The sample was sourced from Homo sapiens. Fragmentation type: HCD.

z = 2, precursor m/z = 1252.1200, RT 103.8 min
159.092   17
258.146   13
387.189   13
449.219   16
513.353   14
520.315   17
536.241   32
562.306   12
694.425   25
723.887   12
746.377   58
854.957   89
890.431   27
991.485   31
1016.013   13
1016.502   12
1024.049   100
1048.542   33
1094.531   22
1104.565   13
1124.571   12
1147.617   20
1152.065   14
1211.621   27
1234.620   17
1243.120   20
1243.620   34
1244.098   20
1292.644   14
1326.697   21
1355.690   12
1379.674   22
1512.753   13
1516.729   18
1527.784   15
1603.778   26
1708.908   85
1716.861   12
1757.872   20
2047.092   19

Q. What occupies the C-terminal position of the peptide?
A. Lysine (K).

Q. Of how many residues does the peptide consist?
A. 25 residues in total.

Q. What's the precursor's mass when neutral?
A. Neutral mass: 2502.225 Da; formula: (m/z − 1.00728) × 2.

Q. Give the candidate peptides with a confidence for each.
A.
1. SISNAGSGLLSHSSTLTGSPIMEEK (99%)

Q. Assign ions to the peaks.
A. 536.241 y4, 746.377 y6, 890.431 y8, 991.485 y9, 1104.565 y10, 1292.644 y12, 1379.674 y13, 1516.729 y14, 1603.778 y15, 1716.861 y16, 1016.013 y20^2, 1152.065 y23^2, 1124.571 b12, 1512.753 b16, 1757.872 b19, 258.146 y2-H2O, 387.189 y3-H2O, 1243.120 prec-H2O^2, 1243.620 prec-NH3^2

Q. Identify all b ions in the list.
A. b12, b16 and b19.

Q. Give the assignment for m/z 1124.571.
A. The peak at m/z 1124.571 is b12: the first 12 residues (SISNAGSGLLSH), charge 1+.

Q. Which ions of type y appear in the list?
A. y4, y6, y8, y9, y10, y12, y13, y14, y15, y16, y20 and y23.